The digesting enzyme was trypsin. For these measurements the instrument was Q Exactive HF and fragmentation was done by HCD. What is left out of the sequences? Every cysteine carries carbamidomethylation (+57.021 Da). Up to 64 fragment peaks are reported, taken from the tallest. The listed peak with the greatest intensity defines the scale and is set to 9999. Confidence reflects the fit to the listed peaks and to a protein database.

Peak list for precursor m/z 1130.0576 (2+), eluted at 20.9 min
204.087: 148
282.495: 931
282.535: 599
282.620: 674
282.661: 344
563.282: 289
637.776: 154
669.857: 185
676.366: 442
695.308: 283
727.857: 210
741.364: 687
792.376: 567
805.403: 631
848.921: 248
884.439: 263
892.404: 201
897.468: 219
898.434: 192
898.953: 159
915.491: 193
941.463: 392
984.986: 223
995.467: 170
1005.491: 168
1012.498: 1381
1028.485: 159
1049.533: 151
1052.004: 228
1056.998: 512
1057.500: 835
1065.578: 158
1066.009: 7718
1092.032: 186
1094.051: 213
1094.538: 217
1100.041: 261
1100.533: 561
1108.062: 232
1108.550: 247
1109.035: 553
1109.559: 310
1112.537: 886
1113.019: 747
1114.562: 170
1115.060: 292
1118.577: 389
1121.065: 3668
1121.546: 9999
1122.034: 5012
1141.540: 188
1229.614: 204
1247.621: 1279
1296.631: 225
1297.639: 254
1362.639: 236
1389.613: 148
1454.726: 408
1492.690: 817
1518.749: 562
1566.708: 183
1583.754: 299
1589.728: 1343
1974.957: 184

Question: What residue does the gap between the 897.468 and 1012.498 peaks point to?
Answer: Here the gap is 115.030, a match for aspartate (D) with its residue mass of 115.027.

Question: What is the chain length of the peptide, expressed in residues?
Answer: Residue count: 20.

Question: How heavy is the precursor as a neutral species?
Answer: 2258.101 Da; that is (m/z − 1.00728) times 2.

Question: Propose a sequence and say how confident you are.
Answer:
1. RQAQQERDELAEEIANSSGK - 0.99

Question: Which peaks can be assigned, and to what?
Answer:
y(6)	563.282
y(7)	676.366
y(8)	805.403
y(10)	1005.491
y(11)	1118.577
y(12)	1247.621
y(13)	1362.639
y(14)	1518.749
y(18)	1974.957
y(19)++	1052.004
b(6)	741.364
b(7)	897.468
b(8)	1012.498
b(9)	1141.540
b(12)	1454.726
b(12)++	727.857
b(13)	1583.754
b(13)++	792.376
b(14)++	848.921
b(15)++	884.439
b(16)++	941.463
b(17)++	984.986
b(18)++	1028.485
b(19)++	1056.998
y(12)-H2O	1229.614
b(8)-NH3	995.467
b(13)-NH3	1566.708
prec-H2O++	1121.065
prec-NH3++	1121.546
b(19)++ iso1	1057.500

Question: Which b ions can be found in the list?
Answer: b6, b7, b8, b9, b12, b13, b14, b15, b16, b17, b18 and b19.

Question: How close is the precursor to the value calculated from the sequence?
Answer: Error +5.3 ppm vs. calculated m/z 1130.0516.